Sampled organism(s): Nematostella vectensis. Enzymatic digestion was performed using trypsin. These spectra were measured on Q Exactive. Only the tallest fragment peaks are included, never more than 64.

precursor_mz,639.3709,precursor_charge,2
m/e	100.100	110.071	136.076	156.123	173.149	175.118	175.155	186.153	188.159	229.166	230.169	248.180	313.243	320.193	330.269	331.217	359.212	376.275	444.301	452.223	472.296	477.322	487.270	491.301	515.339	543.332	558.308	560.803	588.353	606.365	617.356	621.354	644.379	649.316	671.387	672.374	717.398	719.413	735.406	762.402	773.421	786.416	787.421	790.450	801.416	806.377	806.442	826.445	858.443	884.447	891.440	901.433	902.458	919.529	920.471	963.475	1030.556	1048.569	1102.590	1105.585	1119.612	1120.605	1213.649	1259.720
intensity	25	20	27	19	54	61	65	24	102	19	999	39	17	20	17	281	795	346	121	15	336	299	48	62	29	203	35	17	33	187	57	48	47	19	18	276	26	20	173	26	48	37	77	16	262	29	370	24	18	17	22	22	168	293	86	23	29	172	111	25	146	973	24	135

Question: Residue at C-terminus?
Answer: K = lysine.

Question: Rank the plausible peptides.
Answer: (+229.16)-EIAEETK(+229.16)
Reliability: very high, 99%

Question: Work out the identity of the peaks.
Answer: 376.275 y1 +K(+229.16), 477.322 y2 +T, 606.365 y3 +E, 735.406 y4 +E, 806.442 y5 +A, 919.529 y6 +I, 359.212 b1 +(+229.16)-E, 472.296 b2 +I, 543.332 b3 +A, 672.374 b4 +E, 801.416 b5 +E, 902.458 b6 +T, 588.353 y3-H2O, 717.398 y4-H2O, 884.447 b6-H2O, 331.217 a1, 444.301 a2, 515.339 a3, 644.379 a4, 773.421 a5, 230.169 intact tag

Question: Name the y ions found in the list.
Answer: y1, y2, y3, y4, y5 and y6.